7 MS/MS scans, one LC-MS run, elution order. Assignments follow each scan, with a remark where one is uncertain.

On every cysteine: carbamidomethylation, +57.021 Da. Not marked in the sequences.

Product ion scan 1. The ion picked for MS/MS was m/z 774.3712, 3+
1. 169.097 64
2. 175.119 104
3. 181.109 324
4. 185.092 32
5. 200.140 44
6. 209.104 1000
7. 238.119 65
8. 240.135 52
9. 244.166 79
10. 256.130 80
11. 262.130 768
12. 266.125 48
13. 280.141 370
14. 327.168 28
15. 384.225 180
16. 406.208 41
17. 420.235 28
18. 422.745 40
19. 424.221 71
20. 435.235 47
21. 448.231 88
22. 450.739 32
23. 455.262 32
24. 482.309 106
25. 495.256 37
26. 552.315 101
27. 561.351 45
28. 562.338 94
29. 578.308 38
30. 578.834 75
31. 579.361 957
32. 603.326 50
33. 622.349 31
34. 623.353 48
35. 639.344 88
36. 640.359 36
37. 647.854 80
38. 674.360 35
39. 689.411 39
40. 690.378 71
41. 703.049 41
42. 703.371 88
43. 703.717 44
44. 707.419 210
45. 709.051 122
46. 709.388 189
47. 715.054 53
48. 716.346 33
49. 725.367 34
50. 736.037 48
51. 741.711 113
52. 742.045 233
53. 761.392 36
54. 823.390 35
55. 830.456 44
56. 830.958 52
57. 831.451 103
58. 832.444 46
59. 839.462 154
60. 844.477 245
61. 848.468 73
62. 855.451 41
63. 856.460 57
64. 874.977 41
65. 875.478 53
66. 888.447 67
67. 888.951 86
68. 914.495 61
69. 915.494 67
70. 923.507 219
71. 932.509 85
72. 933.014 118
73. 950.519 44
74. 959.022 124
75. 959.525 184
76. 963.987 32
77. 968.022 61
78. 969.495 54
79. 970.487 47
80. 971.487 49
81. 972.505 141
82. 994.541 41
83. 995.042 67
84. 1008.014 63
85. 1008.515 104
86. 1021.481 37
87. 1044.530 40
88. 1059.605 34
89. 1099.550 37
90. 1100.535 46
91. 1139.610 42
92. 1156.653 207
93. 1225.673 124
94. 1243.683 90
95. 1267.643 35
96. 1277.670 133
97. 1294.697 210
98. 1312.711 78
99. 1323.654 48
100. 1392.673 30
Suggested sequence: HAAPAPS[Phospho]AKSS[Phospho]PSKHQPPPIR
Probability: 45%
Other contenders: HAAPAPSAKS[Phospho]S[Phospho]PSKHQPPPIR (30%); HAAPAPS[Phospho]AKS[Phospho]SPSKHQPPPIR (25%)
Peak identities (top candidate): 169.097 -> int AP, 175.119 -> y1+, 181.109 -> a2+, 185.092 -> int PS, 200.140 -> int AK, 209.104 -> b2+, 240.135 -> int AAP, 262.130 -> b3-H2O+, 266.125 -> int HQ, 280.141 -> b3+, 420.235 -> a5+, 422.745 -> y7++, 448.231 -> b5+, 450.739 -> b10-H3PO4++, 482.309 -> y4+, 562.338 -> y5-NH3+, 578.308 -> int PSKHQ, 578.834 -> y10++, 579.361 -> y5+, 707.419 -> y6+, 741.711 -> precursor-H3PO4+++, 742.045 -> precursor-H3PO4+++ 13C, 844.477 -> y7+, 888.447 -> y16-H3PO4++, 888.951 -> y16-H3PO4++ 13C, 972.505 -> y18-H3PO4++, 1008.014 -> y19-H3PO4++, 1008.515 -> y19-H3PO4++ 13C, 1021.481 -> y18++, 1059.605 -> y9+, 1156.653 -> y10+, 1225.673 -> y11-H3PO4+, 1312.711 -> y12-H3PO4+, 1323.654 -> y11+, 1392.673 -> y12-H2O+

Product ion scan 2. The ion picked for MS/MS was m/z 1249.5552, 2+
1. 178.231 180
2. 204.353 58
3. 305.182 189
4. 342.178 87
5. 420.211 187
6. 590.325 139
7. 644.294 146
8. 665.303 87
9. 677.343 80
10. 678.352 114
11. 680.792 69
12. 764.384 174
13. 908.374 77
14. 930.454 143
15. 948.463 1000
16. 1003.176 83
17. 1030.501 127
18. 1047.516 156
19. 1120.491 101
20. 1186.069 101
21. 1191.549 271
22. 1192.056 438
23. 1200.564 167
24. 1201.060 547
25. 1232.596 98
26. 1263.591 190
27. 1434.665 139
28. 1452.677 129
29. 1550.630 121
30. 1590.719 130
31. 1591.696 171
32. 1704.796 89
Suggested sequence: GKSS[Phospho]PKENPDDSEVPSSSGIDSAK
Probability: 75%
Other contenders: GKS[Phospho]SPKENPDDSEVPSSSGIDSAK (15%)
Peak identities (top candidate): 305.182 -> y3+, 342.178 -> b4-H3PO4+, 420.211 -> y4+, 590.325 -> y6+, 665.303 -> b6+, 677.343 -> y7+, 764.384 -> y8+, 908.374 -> b8+, 930.454 -> y10-H2O+, 948.463 -> y10+, 1030.501 -> y11-NH3+, 1047.516 -> y11+, 1200.564 -> precursor-H3PO4++, 1263.591 -> y13+, 1452.677 -> b14-H3PO4+, 1550.630 -> b14+, 1590.719 -> y16+

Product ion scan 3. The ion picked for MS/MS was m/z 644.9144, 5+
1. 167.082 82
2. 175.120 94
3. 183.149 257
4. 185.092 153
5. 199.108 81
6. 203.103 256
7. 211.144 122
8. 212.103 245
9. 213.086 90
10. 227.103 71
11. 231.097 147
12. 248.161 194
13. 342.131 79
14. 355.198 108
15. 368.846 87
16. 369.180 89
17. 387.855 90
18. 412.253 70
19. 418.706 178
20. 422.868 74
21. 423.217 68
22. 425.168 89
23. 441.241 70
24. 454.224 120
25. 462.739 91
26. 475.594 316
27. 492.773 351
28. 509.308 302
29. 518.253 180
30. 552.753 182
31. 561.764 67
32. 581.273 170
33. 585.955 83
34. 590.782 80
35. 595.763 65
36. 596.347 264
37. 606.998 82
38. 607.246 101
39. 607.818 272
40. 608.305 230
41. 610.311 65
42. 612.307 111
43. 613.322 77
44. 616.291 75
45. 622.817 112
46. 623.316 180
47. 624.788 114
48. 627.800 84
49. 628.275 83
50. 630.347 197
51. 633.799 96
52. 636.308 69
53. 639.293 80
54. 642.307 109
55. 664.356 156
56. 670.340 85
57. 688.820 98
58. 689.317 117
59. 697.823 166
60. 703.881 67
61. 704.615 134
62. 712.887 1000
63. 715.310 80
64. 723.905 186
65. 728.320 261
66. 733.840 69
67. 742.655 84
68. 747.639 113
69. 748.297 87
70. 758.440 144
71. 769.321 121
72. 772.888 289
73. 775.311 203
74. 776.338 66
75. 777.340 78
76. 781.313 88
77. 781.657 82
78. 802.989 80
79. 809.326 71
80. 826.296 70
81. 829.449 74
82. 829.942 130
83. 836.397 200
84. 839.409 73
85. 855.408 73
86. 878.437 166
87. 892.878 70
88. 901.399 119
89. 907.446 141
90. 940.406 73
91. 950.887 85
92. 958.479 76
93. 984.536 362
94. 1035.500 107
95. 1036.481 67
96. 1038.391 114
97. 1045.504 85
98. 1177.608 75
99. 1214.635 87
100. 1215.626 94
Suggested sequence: REHANIDAQSGSQAPNPSTTIS[Phospho]PGKSPPPAK
Probability: 55%
Other contenders: REHANIDAQSGSQAPNPSTTISPGKS[Phospho]PPPAK (30%); something else (15%)
Peak identities (top candidate): 203.103 -> b3-H2O++, 412.253 -> y4+, 418.706 -> b7++, 422.868 -> b12+++, 423.217 -> b3+, 454.224 -> b8++, 509.308 -> y5+, 518.253 -> b9++, 552.753 -> b10-H2O++, 561.764 -> b10++, 581.273 -> b11-H2O++, 585.955 -> y17+++, 596.347 -> y6+, 624.788 -> b12-H2O++, 633.799 -> b12++, 688.820 -> b13-H2O++, 689.317 -> b13-NH3++, 697.823 -> b13++, 723.905 -> y15-H3PO4++, 772.888 -> y15++, 829.449 -> y17-H3PO4++, 836.397 -> b7+, 878.437 -> y17++, 907.446 -> b8+, 1035.500 -> b9+, 1045.504 -> y10+

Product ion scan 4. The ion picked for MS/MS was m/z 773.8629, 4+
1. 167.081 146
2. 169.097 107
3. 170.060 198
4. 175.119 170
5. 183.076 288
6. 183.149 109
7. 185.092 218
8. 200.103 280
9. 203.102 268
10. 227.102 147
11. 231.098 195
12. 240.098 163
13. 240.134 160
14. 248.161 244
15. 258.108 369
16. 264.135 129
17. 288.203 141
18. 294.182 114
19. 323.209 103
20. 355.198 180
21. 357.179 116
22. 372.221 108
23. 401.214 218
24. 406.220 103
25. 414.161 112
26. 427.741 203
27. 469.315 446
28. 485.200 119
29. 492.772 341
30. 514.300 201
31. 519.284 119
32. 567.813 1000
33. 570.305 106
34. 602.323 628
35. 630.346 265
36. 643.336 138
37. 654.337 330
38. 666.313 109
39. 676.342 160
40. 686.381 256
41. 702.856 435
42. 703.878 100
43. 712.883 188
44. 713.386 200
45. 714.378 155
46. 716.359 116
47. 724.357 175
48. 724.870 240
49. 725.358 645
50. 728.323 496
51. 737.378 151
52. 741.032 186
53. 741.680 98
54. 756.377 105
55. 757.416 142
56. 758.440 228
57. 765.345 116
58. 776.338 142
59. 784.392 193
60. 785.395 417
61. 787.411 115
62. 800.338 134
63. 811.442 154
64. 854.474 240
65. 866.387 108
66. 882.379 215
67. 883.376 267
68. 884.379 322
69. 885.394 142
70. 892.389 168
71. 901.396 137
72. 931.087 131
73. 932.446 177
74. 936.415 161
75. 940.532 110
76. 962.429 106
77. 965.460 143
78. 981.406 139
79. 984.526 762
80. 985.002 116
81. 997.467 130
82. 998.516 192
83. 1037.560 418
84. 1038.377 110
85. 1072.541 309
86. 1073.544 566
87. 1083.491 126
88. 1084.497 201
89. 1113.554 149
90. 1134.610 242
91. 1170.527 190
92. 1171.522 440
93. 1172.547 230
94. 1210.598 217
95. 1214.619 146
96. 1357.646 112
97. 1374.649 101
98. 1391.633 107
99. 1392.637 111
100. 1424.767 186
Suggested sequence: AQPSDNAPEKGNKSPS[Phospho]PPPDGSPAATPEIR
Probability: 40%
Other contenders: AQPSDNAPEKGNKS[Phospho]PSPPPDGSPAATPEIR (35%); AQPS[Phospho]DNAPEKGNKSPSPPPDGSPAATPEIR (15%)
Peak identities (top candidate): 175.119 -> y1+, 183.076 -> b2-NH3+, 200.103 -> b2+, 288.203 -> y2+, 427.741 -> y8++, 514.300 -> y4+, 654.337 -> y13++, 686.381 -> y6+, 702.856 -> y14++, 737.378 -> y15-H3PO4++, 757.416 -> y7+, 854.474 -> y8+, 884.379 -> b17-H2O++, 892.389 -> b9-H2O+, 998.516 -> y10+, 1113.554 -> y11+, 1210.598 -> y12+

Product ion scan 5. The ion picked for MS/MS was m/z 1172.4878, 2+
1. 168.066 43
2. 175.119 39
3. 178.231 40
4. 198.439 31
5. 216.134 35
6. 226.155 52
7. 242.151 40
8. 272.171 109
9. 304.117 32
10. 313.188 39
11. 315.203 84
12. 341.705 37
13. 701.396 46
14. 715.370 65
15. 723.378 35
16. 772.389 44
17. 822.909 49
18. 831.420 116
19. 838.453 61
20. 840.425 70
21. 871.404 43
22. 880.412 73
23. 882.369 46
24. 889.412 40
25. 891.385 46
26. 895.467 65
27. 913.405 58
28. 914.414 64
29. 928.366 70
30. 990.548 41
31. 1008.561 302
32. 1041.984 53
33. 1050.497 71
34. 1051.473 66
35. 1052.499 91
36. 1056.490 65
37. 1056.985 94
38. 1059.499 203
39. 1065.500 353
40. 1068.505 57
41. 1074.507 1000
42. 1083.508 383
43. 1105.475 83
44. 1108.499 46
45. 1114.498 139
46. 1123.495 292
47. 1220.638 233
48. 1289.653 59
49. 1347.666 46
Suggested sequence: T[Phospho]NSSDSERS[Phospho]PDLGHSTQIPR
Probability: 45%
Other contenders: TNSS[Phospho]DSERS[Phospho]PDLGHSTQIPR (25%); TNS[Phospho]SDSERS[Phospho]PDLGHSTQIPR (25%)
Peak identities (top candidate): 175.119 -> y1+, 272.171 -> y2+, 701.396 -> y6+, 723.378 -> y13-H3PO4++, 831.420 -> y15-H3PO4++, 838.453 -> y7+, 871.404 -> y15-H2O++, 880.412 -> y15++, 895.467 -> y8+, 990.548 -> y9-H2O+, 1008.561 -> y9+, 1123.495 -> precursor-H3PO4++, 1220.638 -> y11+, 1289.653 -> y12-H3PO4+

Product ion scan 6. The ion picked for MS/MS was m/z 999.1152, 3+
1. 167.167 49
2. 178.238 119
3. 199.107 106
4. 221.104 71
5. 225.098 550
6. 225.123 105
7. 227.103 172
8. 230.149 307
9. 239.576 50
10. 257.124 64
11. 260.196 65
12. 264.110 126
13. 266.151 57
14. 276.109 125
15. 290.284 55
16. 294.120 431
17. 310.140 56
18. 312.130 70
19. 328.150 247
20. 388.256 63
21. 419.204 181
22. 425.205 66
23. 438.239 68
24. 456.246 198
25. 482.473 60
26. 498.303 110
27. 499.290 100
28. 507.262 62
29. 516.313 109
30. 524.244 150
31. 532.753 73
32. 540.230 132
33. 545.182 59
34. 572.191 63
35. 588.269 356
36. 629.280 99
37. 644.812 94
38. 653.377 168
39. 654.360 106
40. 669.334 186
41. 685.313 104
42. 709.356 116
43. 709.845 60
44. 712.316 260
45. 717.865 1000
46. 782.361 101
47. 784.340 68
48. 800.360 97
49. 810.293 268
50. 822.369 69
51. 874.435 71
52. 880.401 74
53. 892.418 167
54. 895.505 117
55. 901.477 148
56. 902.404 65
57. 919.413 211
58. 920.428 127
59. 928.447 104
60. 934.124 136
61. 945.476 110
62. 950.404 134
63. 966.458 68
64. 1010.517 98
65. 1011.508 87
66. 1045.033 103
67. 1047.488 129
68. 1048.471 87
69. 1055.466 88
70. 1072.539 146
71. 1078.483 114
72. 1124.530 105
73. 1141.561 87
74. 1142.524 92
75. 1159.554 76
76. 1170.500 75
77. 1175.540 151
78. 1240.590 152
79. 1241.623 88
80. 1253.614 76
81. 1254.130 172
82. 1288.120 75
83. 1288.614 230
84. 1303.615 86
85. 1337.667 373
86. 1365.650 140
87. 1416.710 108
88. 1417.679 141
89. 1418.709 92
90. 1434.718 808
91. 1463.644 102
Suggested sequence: SHS[Phospho]PTHT[Phospho]PTPETKPPTEDELHQQIK
Probability: 45%
Other contenders: SHSPT[Phospho]HT[Phospho]PTPETKPPTEDELHQQIK (20%); SHSPTHT[Phospho]PT[Phospho]PETKPPTEDELHQQIK (15%); SHS[Phospho]PTHTPT[Phospho]PETKPPTEDELHQQIK (10%)
Peak identities (top candidate): 225.098 -> b2+, 260.196 -> y2+, 294.120 -> b3-H3PO4+, 310.140 -> int TPE-H2O, 328.150 -> int TPE, 388.256 -> y3+, 425.205 -> int PTPE, 456.246 -> int PETK, 498.303 -> y4-H2O+, 499.290 -> y4-NH3+, 516.313 -> y4+, 540.230 -> int PPTED, 572.191 -> b5-H2O+, 629.280 -> b6-H3PO4+, 653.377 -> y5+, 669.334 -> y11++, 709.356 -> y12-NH3++, 717.865 -> y12++, 810.293 -> b7-H3PO4+, 895.505 -> y7+, 945.476 -> y16++, 966.458 -> precursor-H3PO4+++, 1010.517 -> y8+, 1253.614 -> y22-H3PO4++, 1337.667 -> y11+, 1416.710 -> y12-H2O+, 1417.679 -> y12-NH3+, 1434.718 -> y12+, 1463.644 -> b13-H3PO4+

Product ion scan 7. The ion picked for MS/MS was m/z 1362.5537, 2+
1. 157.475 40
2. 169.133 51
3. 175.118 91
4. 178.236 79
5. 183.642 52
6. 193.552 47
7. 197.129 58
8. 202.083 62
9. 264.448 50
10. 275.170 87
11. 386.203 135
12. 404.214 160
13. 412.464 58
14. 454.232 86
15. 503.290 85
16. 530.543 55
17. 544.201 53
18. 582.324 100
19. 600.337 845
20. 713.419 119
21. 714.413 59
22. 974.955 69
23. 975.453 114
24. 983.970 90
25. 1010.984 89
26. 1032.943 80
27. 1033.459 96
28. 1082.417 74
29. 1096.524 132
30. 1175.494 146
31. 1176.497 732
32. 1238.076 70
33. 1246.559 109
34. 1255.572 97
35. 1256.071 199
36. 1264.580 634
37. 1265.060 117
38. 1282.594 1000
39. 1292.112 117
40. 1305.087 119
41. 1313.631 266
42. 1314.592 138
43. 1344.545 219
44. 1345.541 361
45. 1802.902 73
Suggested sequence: SNSS[Phospho]DAPGEESSSET[Phospho]EKEIPVEQK
Probability: 10%
Other contenders: S[Phospho]NSSDAPGEESSSET[Phospho]EKEIPVEQK (10%); S[Phospho]NSSDAPGEESSS[Phospho]ETEKEIPVEQK (5%); SNS[Phospho]SDAPGEESSSET[Phospho]EKEIPVEQK (5%); something else (70%)
Peak identities (top candidate): 202.083 -> b2+, 275.170 -> y2+, 386.203 -> y3-H2O+, 404.214 -> y3+, 454.232 -> int PVEQ, 503.290 -> y4+, 544.201 -> b6-H3PO4+, 582.324 -> y5-H2O+, 600.337 -> y5+, 713.419 -> y6+, 1032.943 -> y18-H2O++, 1033.459 -> y18-NH3++

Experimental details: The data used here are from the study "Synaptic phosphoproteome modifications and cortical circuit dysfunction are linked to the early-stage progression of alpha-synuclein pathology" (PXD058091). The specimen is from Mus musculus. Enzyme: trypsin. Recorded with HCD fragmentation (instrument: Orbitrap Fusion Lumos).